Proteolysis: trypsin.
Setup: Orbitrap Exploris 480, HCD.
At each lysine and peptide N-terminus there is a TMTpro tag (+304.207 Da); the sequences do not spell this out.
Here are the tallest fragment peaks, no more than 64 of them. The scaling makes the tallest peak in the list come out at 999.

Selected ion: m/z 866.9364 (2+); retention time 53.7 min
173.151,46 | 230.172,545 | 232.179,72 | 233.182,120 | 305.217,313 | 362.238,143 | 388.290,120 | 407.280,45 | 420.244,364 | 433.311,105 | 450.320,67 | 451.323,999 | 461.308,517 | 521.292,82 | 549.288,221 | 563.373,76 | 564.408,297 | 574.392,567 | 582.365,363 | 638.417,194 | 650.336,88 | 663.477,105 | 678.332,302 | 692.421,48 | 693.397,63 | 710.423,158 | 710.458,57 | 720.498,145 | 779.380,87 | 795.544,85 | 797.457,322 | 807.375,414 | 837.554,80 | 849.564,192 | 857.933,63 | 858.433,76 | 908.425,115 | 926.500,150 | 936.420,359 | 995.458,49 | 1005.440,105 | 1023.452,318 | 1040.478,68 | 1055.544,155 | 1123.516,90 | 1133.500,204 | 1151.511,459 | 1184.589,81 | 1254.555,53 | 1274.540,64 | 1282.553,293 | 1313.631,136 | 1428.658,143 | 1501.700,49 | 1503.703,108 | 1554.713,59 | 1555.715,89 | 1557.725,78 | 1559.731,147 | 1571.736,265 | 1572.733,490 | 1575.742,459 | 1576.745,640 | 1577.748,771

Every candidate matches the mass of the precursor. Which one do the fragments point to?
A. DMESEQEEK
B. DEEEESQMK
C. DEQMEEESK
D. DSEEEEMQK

Pick B, DEEEESQMK.

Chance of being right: 0.99
Annotation: tag ion 305.217 | b1 420.244 | y1-H2O 433.311 | y1 451.323 | a2 521.292 | b2 549.288 | y2 582.365 | a3 650.336 | b3 678.332 | y3-NH3 693.397 | y3 710.423 | a4 779.380 | y4 797.457 | b4 807.375 | precursor-H2O++ 857.933 | precursor-H2O++ M+1 858.433 | a5 908.425 | y5 926.500 | b5 936.420 | a6 995.458 | b6-H2O 1005.440 | b6 1023.452 | y6 1055.544 | a7 1123.516 | b7-H2O 1133.500 | b7 1151.511 | y7 1184.589 | a8 1254.555 | b8 1282.553 | y8 1313.631